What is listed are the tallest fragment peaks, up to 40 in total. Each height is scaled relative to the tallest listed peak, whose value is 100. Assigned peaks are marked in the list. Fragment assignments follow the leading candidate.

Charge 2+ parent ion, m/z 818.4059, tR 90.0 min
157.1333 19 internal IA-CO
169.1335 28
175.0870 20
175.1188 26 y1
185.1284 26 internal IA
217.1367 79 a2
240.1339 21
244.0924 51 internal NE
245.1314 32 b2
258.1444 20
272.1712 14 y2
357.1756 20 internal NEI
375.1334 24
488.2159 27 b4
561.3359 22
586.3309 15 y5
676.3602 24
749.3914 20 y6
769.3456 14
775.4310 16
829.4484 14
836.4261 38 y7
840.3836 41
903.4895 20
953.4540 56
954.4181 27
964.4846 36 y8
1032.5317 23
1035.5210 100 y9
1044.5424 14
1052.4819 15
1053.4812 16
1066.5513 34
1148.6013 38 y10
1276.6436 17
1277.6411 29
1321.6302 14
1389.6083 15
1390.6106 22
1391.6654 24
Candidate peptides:
* LMNEIAQSYLNSPR | 90%
Calculated mass: 1634.8086 Da
Mass error: -7.0 ppm
Explained intensity: 49%
Bonds covered: 9 of 13
Protein match: RNA helicase (SPO2478, V5UYF4)
Neutral mass: 1634.797 Da
Apparently also in the isolation window: MADGPVLIASYSEGAR (2+, m/z 818.90): 375.1334 (b4), 769.3456 (y7), 840.3836 (y8), 1066.5513 (y10)

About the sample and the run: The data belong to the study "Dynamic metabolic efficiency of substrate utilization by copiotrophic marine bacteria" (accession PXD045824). Species listed for the study: Alteromonas macleodii and Ruegeria pomeroyi DSS-3. Digestion protease: trypsin. Spectrometer: Orbitrap Fusion.